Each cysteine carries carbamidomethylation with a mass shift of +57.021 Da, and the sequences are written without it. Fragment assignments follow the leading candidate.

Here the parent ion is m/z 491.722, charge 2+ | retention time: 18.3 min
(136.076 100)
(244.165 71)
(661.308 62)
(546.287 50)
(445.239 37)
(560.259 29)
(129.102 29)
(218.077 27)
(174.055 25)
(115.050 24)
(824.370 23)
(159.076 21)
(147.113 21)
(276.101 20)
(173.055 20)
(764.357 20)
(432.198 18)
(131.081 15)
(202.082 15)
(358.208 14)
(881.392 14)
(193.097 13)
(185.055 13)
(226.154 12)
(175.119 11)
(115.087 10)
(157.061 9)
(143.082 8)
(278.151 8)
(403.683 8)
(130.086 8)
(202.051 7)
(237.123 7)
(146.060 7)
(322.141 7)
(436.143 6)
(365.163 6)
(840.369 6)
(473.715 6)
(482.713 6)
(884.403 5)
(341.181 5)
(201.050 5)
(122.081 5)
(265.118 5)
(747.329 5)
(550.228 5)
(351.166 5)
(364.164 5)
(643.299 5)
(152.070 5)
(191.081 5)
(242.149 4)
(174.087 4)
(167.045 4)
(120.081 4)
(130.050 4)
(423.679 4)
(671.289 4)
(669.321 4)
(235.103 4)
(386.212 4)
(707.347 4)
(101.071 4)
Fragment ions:
* 175.119 = y1 +R
* 661.308 = y5
* 824.370 = y6 +Y
* 881.392 = y7 +G
* 159.076 = b2 +TG
* 322.141 = b3 +Y
* 643.299 = y5-H2O
* 403.683 = y6-H2O²⁺
* 432.198 = y7-H2O²⁺
* 131.081 = a2
* 482.713 = prec-H2O²⁺
* 120.081 = immonium F
* 136.076 = immonium Y
Likeliest peptide: TGYDSHFR (0.98)
Modifications: none | Molecular formula: C43H59N13O14 | Calculated monoisotopic mass: 981.4304 Da | Cleavages seen: 4 of 7 | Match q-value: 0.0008 | Observed mass: 981.429 Da | Order not fixed by the main ion series: D4-F7

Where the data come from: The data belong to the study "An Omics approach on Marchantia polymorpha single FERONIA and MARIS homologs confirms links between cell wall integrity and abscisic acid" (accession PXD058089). This sample is of Marchantia polymorpha origin. The sample: run type: fraction series; material: thallus with rhizoids; pooled conditions: Tak-1, Tak-2, Mpfer-1, Mpmri-1; extract: strong cation exchange fractionation; fraction: SCX fraction 6. Protease used: trypsin. Fragmentation by HCD; spectra measured on Q Exactive Plus.